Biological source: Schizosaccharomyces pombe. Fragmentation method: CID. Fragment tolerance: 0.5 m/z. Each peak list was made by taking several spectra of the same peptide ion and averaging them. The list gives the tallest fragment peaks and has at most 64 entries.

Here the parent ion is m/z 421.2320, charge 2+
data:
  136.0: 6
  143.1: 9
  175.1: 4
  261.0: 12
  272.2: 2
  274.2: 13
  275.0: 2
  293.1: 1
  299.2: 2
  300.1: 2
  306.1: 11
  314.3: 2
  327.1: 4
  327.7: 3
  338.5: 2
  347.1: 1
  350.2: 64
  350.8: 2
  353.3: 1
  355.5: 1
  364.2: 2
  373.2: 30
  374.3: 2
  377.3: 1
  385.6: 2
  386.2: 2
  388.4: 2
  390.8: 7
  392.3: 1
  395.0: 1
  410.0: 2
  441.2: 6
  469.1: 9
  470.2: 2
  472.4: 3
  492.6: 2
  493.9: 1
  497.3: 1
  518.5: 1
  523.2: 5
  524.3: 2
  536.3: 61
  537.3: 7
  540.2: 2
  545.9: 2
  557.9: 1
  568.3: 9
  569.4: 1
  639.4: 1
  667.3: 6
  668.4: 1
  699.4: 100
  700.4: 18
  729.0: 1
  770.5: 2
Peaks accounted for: 175.1 (y1); 274.2 (y2); 373.2 (y3); 536.3 (y4); 699.4 (y5); 350.2 (y5²⁺); 385.6 (y6²⁺); 143.1 (b2); 306.1 (b3); 469.1 (b4); 568.3 (b5); 667.3 (b6); 441.2 (a4); 136.0 (immonium Y); 374.3 (y3 M+1); 470.2 (b4 M+1); 537.3 (y4 M+1); 569.4 (b5 M+1); 668.4 (b6 M+1); 700.4 (y5 M+1)
Suggested sequence: AAYYVVR (0.99)
Modifications: none | Chemical formula: C40H60N10O10 | Monoisotopic mass: 840.4494 Da | Matched intensity: 82% | Cleavages seen: 6 of 6 | Protein: Cysteine synthase 1 (cys11, O59701) | Taxon: Schizosaccharomyces pombe | Residues the ladder does not order: none